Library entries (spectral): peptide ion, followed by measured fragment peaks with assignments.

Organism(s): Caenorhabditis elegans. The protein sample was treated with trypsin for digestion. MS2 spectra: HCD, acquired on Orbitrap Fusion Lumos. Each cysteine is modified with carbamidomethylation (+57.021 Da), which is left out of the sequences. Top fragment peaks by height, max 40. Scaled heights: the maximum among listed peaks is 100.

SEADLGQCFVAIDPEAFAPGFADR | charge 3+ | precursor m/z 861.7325
```text
120.081 : 13% F immonium
126.794 : 6%
175.120 : 20% y1
178.249 : 18%
196.181 : 7%
199.109 : 9% internal-PE-CO
213.088 : 9% internal-DP
217.083 : 11% b2
219.114 : 12% internal-AF
227.103 : 31% internal-PE
283.145 : 8% y5(2+)
298.141 : 24% internal-PEA
403.149 : 8% b4
413.167 : 10% internal-DPEA
488.232 : 9%
545.752 : 10%
565.273 : 14% y5
589.291 : 13% y11(2+)
662.330 : 100% y6
733.370 : 33% y7
845.293 : 9%
880.438 : 46% y8
951.472 : 26% y9
953.454 : 9%
1072.619 : 29%
1080.517 : 14% y10
1107.483 : 9% b10
1177.566 : 58% y11
1178.555 : 40%
1292.567 : 12%
```
Assignment confidence: 99%

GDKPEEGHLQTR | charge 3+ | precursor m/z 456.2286
```text
120.418 : 14%
124.021 : 16%
129.103 : 74%
159.310 : 14%
178.252 : 33%
199.107 : 19% internal-PE-CO
227.103 : 23% internal-PE
247.946 : 17%
283.141 : 18% b3-H2O
332.974 : 19%
362.248 : 21%
398.881 : 19% y10(3+)
404.228 : 43% y3
517.314 : 46% y4
533.773 : 100% y9(2+)
654.361 : 26% y5
711.396 : 25% y6
840.436 : 61% y7
969.478 : 33% y8
```
Assignment confidence: 99%

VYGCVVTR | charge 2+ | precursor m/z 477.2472
```text
110.071 : 2%
127.545 : 1%
129.102 : 3%
136.066 : 2%
136.076 : 24% Y immonium
148.063 : 2%
175.120 : 8% y1
178.240 : 3%
205.797 : 2%
218.060 : 2% internal-GC
220.360 : 2%
235.145 : 32% a2
259.141 : 2% y2-NH3
263.140 : 6% b2
310.560 : 2%
317.125 : 3%
375.237 : 7% y3
381.124 : 2% internal-YGC
416.202 : 4%
454.949 : 2%
456.295 : 4% y4-H2O
468.721 : 3%
474.306 : 9% y4
517.268 : 2%
633.298 : 3%
634.332 : 8% y5
691.221 : 4%
691.358 : 100% y6
691.561 : 3%
854.422 : 31% y7
```
Assignment confidence: 99%